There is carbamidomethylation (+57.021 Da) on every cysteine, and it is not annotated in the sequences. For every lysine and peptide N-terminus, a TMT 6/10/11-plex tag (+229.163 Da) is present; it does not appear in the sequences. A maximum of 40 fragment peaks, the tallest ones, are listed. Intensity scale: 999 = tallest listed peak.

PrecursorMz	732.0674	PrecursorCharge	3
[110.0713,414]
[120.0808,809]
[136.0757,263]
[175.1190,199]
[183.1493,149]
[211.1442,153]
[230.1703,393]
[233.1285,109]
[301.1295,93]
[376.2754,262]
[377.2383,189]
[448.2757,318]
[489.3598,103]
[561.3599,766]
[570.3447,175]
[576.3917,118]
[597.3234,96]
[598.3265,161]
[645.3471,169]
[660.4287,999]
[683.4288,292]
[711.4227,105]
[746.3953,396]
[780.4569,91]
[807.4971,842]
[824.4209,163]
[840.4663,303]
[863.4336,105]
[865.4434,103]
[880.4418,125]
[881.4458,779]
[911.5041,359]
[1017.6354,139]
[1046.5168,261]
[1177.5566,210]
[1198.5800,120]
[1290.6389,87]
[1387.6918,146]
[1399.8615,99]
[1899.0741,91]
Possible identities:
  FALVFPLMYHTWNGIR - 99%
Molecular formula: C104[13C]4H157N24[15N]O22S | Monoisotopic mass: 2193.1760 Da | Explained intensity: 66% | Bond coverage: 11 of 15 | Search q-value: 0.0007 | Precursor neutral mass: 2193.180 Da | Order not fixed by the main ion series: Y9-H10, W12-I15
Assignments:
  110.0713 imm H
  120.0808 imm F
  136.0757 imm Y
  175.1190 y_1
  183.1493 int PL-CO
  211.1442 int PL
  230.1703 intact tag
  301.1295 int YH
  377.2383 b_1
  448.2757 b_2
  561.3599 b_3
  645.3471 y_5
  660.4287 b_4
  746.3953 y_6
  807.4971 b_5
  865.4434 y_7-H2O
  1017.6354 b_7
  1046.5168 y_8
  1177.5566 y_9
  1290.6389 y_10
  1387.6918 y_11

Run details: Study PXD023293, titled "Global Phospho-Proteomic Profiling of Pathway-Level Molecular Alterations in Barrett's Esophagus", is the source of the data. Sample organism: Homo sapiens. Peptides were generated by digestion with trypsin. Instrument: Q Exactive HF-X. These are deconvoluted peaks, so an ion of higher charge, the precursor included, can appear at its 1+ m/z.